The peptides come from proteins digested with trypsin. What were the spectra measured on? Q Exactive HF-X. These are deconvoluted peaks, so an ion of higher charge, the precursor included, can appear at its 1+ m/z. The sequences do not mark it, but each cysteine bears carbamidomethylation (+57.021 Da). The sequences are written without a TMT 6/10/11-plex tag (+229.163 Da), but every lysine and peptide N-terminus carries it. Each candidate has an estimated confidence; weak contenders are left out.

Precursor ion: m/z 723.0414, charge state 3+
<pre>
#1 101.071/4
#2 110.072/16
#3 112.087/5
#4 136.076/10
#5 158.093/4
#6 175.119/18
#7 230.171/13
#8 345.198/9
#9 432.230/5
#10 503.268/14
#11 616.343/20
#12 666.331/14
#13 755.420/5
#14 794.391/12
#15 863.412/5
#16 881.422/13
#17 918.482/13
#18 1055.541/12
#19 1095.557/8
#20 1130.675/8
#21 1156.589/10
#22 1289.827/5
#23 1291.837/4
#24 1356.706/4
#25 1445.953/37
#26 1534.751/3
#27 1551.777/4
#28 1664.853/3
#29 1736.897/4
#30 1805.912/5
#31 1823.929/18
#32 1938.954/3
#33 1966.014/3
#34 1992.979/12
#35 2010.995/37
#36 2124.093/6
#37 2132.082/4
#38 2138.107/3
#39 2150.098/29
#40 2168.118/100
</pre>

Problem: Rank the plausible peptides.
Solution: DSAYQSITHYRPVSASR, confident, 99%

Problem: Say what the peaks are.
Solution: y6+ 616.343; y1+ 175.119; imm(H) 110.072; b3+ 503.268; b4+ 666.331; b6+ 881.422; y8-NH3+ 918.482; intact tag 230.171; y9-NH3+ 1055.541; b5+ 794.391; y10-NH3+ 1156.589; imm(Y) 136.076; b1+ 345.198; b8+ 1095.557; b6-H2O+ 863.412; y7-NH3+ 755.420; y16-NH3+ 1805.912; imm(R-NH3) 112.087; b2+ 432.230; imm(Q) 101.071; b11+ 1551.777; y1-NH3+ 158.093; y12-NH3+ 1356.706; b11-NH3+ 1534.751; y14+ 1664.853

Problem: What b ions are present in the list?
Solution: b1, b2, b3, b4, b5, b6, b8 and b11.

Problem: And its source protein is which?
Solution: Emerin (EMD, P50402), residues 158 to 174.

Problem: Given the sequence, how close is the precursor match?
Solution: The expected m/z is 723.0413, making the error +0.1 ppm.